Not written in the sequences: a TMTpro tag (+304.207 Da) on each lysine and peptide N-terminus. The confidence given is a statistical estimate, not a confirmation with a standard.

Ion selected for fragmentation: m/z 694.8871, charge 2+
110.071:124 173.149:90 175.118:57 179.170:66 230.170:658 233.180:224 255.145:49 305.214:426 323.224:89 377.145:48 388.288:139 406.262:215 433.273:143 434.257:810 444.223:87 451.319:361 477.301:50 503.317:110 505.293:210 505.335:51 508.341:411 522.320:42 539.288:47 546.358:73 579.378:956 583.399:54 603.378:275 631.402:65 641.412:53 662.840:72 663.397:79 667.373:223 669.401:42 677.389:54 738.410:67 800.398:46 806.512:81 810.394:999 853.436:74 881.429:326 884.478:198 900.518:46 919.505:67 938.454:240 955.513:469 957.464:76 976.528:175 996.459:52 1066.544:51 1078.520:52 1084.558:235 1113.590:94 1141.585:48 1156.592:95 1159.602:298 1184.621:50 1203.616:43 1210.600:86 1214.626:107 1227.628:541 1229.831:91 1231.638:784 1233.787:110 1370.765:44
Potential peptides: {"EAW(kyn)DAGK": "90%"}
Molecular formula: C49[13C]14H99N11[15N]4O19 | Precursor error: +0.3 ppm | Neutral mass: 1387.760 Da | Order not fixed by the main ion series: W3-D4
What each peak is: intact tag 305.214, int(AW(kyn)D) 377.145, a1 406.262, b1 434.257, y1 451.319, a2 477.301, b2 505.293, y2 508.341, y3 579.378, a3 667.373, b4 810.394, a5 853.436, b5 881.429, y5 884.478, b6 938.454, y6 955.513

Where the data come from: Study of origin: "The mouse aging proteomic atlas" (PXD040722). Sample source (organism): Mus musculus. Conditions of this sample: strain: C57BL/6J; genotype: wild type; mixed in run: ages 6, 15, 24 and 30 months. The protease used was trypsin. Instrument used: Orbitrap Fusion Lumos.